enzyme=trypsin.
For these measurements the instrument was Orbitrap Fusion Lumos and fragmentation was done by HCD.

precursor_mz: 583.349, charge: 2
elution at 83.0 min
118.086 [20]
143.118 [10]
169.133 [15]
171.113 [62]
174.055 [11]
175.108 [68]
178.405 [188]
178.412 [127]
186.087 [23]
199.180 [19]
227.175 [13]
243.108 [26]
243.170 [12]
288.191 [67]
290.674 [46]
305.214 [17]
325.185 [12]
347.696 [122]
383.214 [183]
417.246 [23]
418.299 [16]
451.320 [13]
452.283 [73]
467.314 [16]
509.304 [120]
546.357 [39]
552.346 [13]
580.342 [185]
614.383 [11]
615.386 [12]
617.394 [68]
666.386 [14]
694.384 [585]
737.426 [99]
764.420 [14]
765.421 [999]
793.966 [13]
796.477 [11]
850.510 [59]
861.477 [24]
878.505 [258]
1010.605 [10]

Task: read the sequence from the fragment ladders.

Precursor m/z = 583.349, charge = 2+, neutral mass = 1164.683 Da.

The y series goes from the C-terminus, and its starting value is water plus a proton (19.018):
y1 118.086: +99.068 = V
y2 175.108: +57.022 = G
y3 288.191: +113.083 = L/I
Step from the last y ion to MH+: 877.50 = a gap that this step does not resolve

Series: b; read from: N-terminus; start: a proton (1.007):
b1 452.283: +451.276 = F with the terminal +304.21
b2 509.304: +57.021 = G
b3 580.342: +71.038 = A
b4 694.384: +114.042 = N
b5 765.421: +71.037 = A
b6 878.505: +113.084 = L/I
Last b ion to MH+ minus water: 269.18 = perhaps L/I + R (order unknown)

[TMTpro]-FGANAILGV is the matched peptide, and its calculated mass is 1164.683 Da. Telling L from I takes more than these masses.

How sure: high, 99%
Peak identities:
m/z 118.086: y(1)
m/z 143.118: internal-LG-CO
m/z 171.113: internal-LG
m/z 175.108: y(2)
m/z 186.087: internal-AN
m/z 199.180: internal-IL-CO
m/z 227.175: internal-IL
m/z 243.108: internal-GAN
m/z 288.191: y(3)
m/z 305.214: cleaved tag
m/z 452.283: b(1)
m/z 509.304: b(2)
m/z 552.346: a(3)
m/z 580.342: b(3)
m/z 666.386: a(4)
m/z 694.384: b(4)
m/z 737.426: a(5)
m/z 765.421: b(5)
m/z 850.510: a(6)
m/z 861.477: b(6)-NH3
m/z 878.505: b(6)